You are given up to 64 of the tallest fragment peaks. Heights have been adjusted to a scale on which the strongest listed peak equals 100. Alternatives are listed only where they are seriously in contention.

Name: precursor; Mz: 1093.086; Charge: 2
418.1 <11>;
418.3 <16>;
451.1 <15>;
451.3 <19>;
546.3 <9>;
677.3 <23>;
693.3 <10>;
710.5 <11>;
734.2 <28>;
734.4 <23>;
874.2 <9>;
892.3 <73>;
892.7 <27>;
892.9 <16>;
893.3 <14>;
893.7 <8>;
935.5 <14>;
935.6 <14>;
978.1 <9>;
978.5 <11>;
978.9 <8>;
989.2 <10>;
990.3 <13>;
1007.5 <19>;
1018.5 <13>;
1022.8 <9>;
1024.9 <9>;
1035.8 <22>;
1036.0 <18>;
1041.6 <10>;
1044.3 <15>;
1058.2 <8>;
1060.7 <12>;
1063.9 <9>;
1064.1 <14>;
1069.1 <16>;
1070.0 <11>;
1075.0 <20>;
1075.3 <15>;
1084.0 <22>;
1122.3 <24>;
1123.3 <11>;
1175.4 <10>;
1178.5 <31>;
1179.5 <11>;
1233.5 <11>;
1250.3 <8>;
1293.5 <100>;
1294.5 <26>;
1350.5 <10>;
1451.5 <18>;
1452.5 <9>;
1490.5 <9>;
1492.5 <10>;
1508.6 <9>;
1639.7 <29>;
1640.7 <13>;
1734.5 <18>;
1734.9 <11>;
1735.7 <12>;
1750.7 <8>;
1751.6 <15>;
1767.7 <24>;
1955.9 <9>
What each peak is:
b7+: 1293.5
y6+: 892.3
b6+: 1178.5
y11+: 1639.7
y4+: 734.2
b7+ iso1: 1294.5
y8+: 1122.3
y12+: 1767.7
y3+: 677.3
prec-H2O++: 1084.0
y7+: 1007.5
y1+: 451.3
b12+: 1734.5
b9+: 1451.5
b1+: 418.3
b4+: 935.5
y7-NH3+: 990.3
y11+ iso1: 1640.7
b6+ iso1: 1179.5
y9-NH3+: 1233.5
y8+ iso1: 1123.3
b3+: 693.3
b8+: 1350.5
y10+: 1492.5
b9+ iso1: 1452.5
b10+: 1508.6
b10-H2O+: 1490.5
b2+: 546.3
y9+: 1250.3
y12-NH3+: 1750.7
Leading candidate: [TMTpro]-IQFK[Glutaryl]QDDGTGPEK[TMTpro] (prob. 0.90)
Modified residues: a TMTpro tag on the N-terminus, glutarylation on K4 and a TMTpro tag on K13 | Backbone bonds with an ion: 11 of 12 | Neutral mass: 2184.157 Da

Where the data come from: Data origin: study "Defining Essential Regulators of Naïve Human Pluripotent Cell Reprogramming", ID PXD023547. In terms of species, the sample is from Homo sapiens. Sample details: material: pluripotent stem cell chromatin; extract: anti-PCGF3+5 chromatin immunoprecipitation (RIME). Protease used: trypsin. For these measurements the instrument was Orbitrap Fusion Lumos and fragmentation was done by CID. MS2 resolution: low (0.5 m/z tolerance).